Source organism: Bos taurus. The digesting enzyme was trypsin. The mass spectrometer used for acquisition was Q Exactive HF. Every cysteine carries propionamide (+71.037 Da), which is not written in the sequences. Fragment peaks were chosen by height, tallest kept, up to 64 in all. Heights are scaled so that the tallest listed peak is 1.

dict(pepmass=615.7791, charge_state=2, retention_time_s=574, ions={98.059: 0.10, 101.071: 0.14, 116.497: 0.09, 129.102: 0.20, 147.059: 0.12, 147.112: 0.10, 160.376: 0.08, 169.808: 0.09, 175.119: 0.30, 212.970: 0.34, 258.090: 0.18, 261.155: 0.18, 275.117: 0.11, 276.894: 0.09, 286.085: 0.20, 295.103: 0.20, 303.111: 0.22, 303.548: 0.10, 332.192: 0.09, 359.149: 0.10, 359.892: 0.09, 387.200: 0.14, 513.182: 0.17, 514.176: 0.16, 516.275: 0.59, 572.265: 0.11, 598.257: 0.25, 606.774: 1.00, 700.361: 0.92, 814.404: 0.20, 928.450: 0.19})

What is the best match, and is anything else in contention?
QCNNPSPSAGGK
Match probability: 99%

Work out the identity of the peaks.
[(101.071, "a1"), (129.102, "y1-H2O"), (147.112, "y1"), (261.155, "y3"), (275.117, "a2"), (286.085, "b2-NH3"), (303.111, "b2"), (332.192, "y4"), (513.182, "b4-H2O"), (514.176, "b4-NH3"), (516.275, "y6"), (606.774, "p-H2O++"), (700.361, "y8"), (814.404, "y9"), (928.450, "y10")]